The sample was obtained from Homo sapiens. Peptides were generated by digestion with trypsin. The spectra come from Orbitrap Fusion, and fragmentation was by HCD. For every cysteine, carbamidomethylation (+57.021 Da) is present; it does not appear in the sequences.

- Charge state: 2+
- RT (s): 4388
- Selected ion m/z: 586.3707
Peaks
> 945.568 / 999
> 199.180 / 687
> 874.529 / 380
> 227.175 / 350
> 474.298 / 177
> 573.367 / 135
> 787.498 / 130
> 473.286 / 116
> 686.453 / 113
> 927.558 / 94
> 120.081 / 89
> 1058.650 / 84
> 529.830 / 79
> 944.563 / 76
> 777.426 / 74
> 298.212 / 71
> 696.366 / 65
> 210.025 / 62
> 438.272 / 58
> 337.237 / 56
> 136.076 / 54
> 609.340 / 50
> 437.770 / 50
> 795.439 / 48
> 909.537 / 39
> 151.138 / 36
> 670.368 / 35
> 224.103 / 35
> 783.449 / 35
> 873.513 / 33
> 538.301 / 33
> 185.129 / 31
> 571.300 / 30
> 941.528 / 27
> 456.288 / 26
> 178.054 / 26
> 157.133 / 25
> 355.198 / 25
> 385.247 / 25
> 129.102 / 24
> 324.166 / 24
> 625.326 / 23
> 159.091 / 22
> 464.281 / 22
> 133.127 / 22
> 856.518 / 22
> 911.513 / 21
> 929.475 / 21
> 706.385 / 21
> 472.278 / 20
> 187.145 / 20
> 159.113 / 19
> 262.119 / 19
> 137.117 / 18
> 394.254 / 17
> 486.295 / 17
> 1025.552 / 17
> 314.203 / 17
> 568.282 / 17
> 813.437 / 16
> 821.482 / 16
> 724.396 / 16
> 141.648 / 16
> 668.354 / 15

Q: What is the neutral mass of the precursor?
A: 1170.727 Da, which is the difference m/z − 1.00728 multiplied by 2.

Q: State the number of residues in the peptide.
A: 11 residues in total.

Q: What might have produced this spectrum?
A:
#1 LLASTLVHSVK[Label:2H(4)] | 0.99

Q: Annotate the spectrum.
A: 151.14 -> y1 +K[Label:2H(4)]; 337.24 -> y3 +SV; 474.30 -> y4 +H; 573.37 -> y5 +V; 686.45 -> y6 +L; 787.50 -> y7 +T; 394.25 -> y7++; 874.53 -> y8 +S; 437.77 -> y8++; 945.57 -> y9 +A; 473.29 -> y9++; 1058.65 -> y10 +L; 529.83 -> y10++; 227.18 -> b2 +LL; 298.21 -> b3 +A; 385.25 -> b4 +S; 486.30 -> b5 +T; 133.13 -> y1-H2O; 456.29 -> y4-H2O; 856.52 -> y8-H2O; 927.56 -> y9-H2O; 464.28 -> y9-H2O++; 199.18 -> a2; 157.13 -> internal LA-CO; 185.13 -> internal LA; 324.17 -> internal VHS

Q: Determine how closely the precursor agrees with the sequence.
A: The calculated m/z equals 586.3710; accordingly, the error equals -0.5 ppm.

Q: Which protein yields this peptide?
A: Bcl-2-associated transcription factor 1 (BCLAF1, Q9NYF8), residues 570 to 580.

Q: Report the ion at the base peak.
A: What appears at m/z 945.568 is y9, namely the last 9 residues (ASTLVHSVK), charge 1+.

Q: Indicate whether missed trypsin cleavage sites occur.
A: Zero missed sites.